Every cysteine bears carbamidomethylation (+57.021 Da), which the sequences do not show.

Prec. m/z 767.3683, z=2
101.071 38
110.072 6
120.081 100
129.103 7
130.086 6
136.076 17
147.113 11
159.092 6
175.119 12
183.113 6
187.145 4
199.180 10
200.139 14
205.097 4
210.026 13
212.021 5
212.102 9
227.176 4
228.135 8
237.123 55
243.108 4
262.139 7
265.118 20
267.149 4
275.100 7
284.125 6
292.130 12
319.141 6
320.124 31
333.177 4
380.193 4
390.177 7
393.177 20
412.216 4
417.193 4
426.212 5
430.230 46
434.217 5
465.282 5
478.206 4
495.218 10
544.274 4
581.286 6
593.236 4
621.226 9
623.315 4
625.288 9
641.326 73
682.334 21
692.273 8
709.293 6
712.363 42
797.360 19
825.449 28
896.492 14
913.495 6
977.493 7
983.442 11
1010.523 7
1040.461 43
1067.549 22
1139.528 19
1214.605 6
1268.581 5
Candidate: DGFFGNALAPNPADK
Confidence: secure
Not ruled out: none found
Modifications: none
Molecular formula: C69H100N18O22
Monoisotopic mass: 1532.7260 Da
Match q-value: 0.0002
Species: Felis catus
Precursor neutral mass: 1532.722 Da
Order not fixed by the main ion series: D1-F3
Identified fragments:
120.08  imm(F)
641.33  y6
430.23  y4
712.36  y7
320.12  b3
825.45  y8
1067.55  y11
896.49  y9
292.13  a3
147.11  y1
495.22  int(PNPAD)
621.23  b6-NH3
212.10  int(PN)
692.27  b7-NH3
262.14  y2
129.10  y1-H2O
1010.52  y10
390.18  int(FGNA)
284.13  int(PAD)
130.09  y1-NH3
319.14  int(FGN)
709.29  b7
1214.61  y12
205.10  int(GF)
544.27  y5
412.22  y4-H2O
623.32  y6-H2O
380.19  int(APNP)
243.11  int(GNA)
333.18  y3

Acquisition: Organism: Felis catus. Recorded for this sample: strain: domestic short hair; material: kidney; health: AA amyloidosis with renal failure; setting: animal shelter. Digestion was done with trypsin. Spectra from Q Exactive, fragmentation method HCD.